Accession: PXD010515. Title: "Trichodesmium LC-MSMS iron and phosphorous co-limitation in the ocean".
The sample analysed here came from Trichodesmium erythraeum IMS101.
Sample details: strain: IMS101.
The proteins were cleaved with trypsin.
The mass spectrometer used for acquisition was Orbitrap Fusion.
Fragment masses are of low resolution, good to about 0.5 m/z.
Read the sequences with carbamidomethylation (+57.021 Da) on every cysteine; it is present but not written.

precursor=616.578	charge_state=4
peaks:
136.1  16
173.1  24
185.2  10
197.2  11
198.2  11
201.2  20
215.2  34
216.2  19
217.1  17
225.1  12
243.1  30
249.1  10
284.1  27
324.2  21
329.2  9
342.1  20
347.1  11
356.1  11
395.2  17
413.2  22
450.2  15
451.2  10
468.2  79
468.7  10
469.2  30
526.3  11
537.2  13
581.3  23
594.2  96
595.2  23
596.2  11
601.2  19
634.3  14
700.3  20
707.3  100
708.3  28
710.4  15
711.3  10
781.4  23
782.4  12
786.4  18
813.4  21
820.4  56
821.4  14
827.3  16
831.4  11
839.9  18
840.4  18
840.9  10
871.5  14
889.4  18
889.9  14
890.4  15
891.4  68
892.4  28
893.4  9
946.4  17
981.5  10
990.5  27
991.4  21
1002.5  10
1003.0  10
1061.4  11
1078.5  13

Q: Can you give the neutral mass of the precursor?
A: 2462.283 Da = 4 × (m/z − 1.00728).

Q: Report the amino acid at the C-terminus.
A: K (lysine).

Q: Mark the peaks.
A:
ion	m/z
a2	173.1
b2	201.2
y2	284.1
b3	329.2
y4-H2O	450.2
y4	468.2
y5	581.3
y6	710.4
y7	781.4
y7 13C	782.4
y15 2+	840.4
y16 2+	889.4
y17 2+	946.4
y9	981.5
y18 2+	1002.5
y10	1078.5

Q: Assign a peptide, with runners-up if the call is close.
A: LSQMLLVTLRDDPAEAEIPSHK, near certain

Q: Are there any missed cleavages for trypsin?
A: Missed after R10; count 1.